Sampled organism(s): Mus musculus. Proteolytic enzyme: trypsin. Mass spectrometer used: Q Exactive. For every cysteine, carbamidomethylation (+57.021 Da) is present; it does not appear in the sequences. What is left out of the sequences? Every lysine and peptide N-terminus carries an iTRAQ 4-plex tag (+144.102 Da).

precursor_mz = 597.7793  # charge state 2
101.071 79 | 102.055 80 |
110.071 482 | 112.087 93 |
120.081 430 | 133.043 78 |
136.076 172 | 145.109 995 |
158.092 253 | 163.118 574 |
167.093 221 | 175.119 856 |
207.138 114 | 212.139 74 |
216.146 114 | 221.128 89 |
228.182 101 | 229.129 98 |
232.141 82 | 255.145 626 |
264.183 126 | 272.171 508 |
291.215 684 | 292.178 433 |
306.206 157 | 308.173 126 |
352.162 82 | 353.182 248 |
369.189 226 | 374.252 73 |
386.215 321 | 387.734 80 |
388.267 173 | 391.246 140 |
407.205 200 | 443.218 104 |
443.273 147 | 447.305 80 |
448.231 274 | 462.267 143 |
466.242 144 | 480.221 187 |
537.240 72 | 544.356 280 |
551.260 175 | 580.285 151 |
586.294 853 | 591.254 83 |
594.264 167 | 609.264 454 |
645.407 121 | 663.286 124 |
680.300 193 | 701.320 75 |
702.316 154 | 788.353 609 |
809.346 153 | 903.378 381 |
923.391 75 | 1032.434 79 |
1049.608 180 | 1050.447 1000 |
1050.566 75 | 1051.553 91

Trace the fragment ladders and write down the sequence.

The neutral mass calculated from the precursor m/z 597.7793 and charge 2+ is 1193.544 Da.

The y series is read from the C-terminus and starts from water plus a proton (19.018):
y1 175.119: +156.101 = R
y2 272.171: +97.052 = P
y3 386.215: +114.044 = N
y5 586.294: +200.079 = a gap (could be A + E, in either order)
y6 701.320: +115.026 = D
y7 788.353: +87.033 = S
y8 903.378: +115.025 = D
Going from the last y ion to the whole peptide (MH+): 291.17 = F with the terminal +144.10

Starting from a proton (1.007), the b series reads from the N-terminus:
b1 292.178: +291.171 = F with the terminal +144.10
b2 407.205: +115.027 = D
b4 609.264: +202.059 = a gap (could be A + M, or D + S, in either order)
b5 680.300: +71.036 = A
b6 809.346: +129.046 = E
b7 923.391: +114.045 = N
Step from the last b ion to MH+ less water: 253.15 = a gap (could be P + R, in either order)

It matches FDSDAENPR, which is 1193.543 Da by calculation.

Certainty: 99%
Peaks accounted for: 145.109 -> intact tag; 175.119 -> y1; 586.294 -> y5; 255.145 -> y2-NH3; 788.353 -> y7; 272.171 -> y2; 609.264 -> b4; 292.178 -> b1; 120.081 -> immonium F; 903.378 -> y8; 386.215 -> y3; 158.092 -> y1-NH3; 369.189 -> y3-NH3; 407.205 -> b2; 680.300 -> b5; 809.346 -> b6; 466.242 -> a3; 264.183 -> a1; 112.087 -> immonium R-NH3; 591.254 -> b4-H2O; 102.055 -> immonium E; 701.320 -> y6; 923.391 -> b7